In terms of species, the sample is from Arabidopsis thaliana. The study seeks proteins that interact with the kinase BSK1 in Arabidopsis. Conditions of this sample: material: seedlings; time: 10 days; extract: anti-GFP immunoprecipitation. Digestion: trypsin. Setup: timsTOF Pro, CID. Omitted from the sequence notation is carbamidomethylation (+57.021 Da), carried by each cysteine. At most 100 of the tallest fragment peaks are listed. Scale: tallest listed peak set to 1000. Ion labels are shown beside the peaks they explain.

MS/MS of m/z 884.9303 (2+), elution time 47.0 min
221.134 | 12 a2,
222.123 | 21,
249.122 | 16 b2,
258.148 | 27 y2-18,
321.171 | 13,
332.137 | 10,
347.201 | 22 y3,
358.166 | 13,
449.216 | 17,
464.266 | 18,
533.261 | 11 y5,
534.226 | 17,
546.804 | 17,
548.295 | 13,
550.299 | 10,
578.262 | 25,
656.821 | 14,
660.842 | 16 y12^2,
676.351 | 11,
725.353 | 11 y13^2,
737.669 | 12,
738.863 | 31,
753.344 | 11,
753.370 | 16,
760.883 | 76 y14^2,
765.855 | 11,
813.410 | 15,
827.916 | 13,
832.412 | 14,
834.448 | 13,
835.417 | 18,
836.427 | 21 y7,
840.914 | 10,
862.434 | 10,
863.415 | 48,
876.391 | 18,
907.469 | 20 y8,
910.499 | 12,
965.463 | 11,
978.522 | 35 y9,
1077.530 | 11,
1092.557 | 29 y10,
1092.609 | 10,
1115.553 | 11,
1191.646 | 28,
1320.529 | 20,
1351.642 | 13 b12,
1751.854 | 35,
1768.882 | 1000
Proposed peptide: TFAEEVNAAFRDAAEK [fairly high]
Mods: none; Elemental formula: C77H117N21O27; Calculated mass: 1767.8428 Da; Precursor mass error: +1.8 ppm; Bond coverage: 10 of 15; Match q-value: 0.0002; Order not fixed by the main ion series: T1-F2, E5-V6, F10-R11, A14-K16